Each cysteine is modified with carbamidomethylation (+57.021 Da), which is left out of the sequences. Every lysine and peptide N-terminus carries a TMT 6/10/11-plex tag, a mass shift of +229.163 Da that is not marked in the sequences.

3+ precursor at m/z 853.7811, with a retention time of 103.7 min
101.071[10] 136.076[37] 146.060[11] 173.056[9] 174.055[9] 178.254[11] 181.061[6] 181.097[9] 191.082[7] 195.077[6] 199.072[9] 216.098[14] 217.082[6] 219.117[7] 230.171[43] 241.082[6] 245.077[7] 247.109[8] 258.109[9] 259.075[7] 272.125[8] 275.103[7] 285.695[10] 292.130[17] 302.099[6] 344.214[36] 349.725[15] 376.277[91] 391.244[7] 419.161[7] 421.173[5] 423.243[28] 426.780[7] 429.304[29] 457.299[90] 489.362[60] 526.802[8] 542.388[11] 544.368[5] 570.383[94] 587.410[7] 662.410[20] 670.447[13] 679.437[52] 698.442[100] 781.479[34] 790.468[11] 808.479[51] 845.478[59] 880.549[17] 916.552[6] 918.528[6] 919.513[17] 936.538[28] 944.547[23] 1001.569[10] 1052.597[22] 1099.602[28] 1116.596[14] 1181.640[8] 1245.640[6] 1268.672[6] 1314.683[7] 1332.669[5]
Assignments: 376.28 is y1, 489.36 is y2, 679.44 is y3, 808.48 is y4, 936.54 is y5, 1099.60 is y6, 1314.68 is y8, 344.21 is b1, 457.30 is b2, 570.38 is b3, 698.44 is b4, 845.48 is b5, 944.55 is b6, 1001.57 is b7, 1116.60 is b8, 1245.64 is b9, 1332.67 is b10, 662.41 is y3-NH3, 790.47 is y4-H2O, 918.53 is y5-H2O, 919.51 is y5-NH3, 781.48 is b5-CH4SO, 880.55 is b6-CH4SO, 1052.60 is b8-CH4SO, 1181.64 is b9-CH4SO, 1268.67 is b10-CH4SO, 429.30 is a2, 542.39 is a3, 670.45 is a4, 916.55 is a6, 173.06 is int GD, 199.07 is int ES-H2O, 216.10 is int SQ, 217.08 is int ES, 245.08 is int DE, 258.11 is int QE, 272.13 is int VGD, 292.13 is int QY, 302.10 is int GDE, 419.16 is int M[+15.9949]VGD, 421.17 is int YQE, 101.07 is imm. Q, 136.08 is imm. Y, 230.17 is cleaved tag
Plausible peptides:
  NIIQM[+15.9949]VGDESQYQEW[+3.9949]LK - 90%
Modified residues: oxidation on M5 and oxidation to kynurenine on W15
Chemical formula: C107[13C]8H181N25[15N]2O36S
Calculated mass: 2558.3092 Da
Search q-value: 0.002
Residues whose order the peaks leave open: none

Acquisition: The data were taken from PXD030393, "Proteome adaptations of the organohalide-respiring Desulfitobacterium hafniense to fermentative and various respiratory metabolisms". The sample was prepared from Desulfitobacterium hafniense DCB-2. Recorded for this sample: strain: DCB-2; material: cells; extract: OFF-Gel peptide fraction; fraction: 01. Peptides were produced with trypsin as the protease. Mass spectrometer: Orbitrap Fusion Lumos. Fragmentation method: HCD.